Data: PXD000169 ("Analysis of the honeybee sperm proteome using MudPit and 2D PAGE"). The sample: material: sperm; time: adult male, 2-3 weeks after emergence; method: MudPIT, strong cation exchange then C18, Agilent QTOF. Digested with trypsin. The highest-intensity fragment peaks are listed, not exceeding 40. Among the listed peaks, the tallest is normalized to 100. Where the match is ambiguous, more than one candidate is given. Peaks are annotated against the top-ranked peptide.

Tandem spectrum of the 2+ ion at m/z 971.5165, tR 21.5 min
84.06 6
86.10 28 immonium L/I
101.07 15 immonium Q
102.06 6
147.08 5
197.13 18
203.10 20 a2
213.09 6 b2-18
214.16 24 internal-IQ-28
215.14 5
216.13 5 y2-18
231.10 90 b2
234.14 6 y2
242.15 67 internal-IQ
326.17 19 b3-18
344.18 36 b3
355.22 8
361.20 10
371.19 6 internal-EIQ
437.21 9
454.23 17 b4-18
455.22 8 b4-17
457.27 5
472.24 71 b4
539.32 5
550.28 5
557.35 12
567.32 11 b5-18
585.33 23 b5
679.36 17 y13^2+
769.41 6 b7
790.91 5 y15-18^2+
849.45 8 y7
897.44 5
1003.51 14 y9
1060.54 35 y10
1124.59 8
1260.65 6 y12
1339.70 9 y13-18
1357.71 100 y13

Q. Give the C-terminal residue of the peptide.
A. Lysine, written K.

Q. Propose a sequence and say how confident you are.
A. TEIQIPSIGPGPQYNISK
Posterior probability: 99%

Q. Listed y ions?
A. y2, y7, y9, y10, y12 and y13.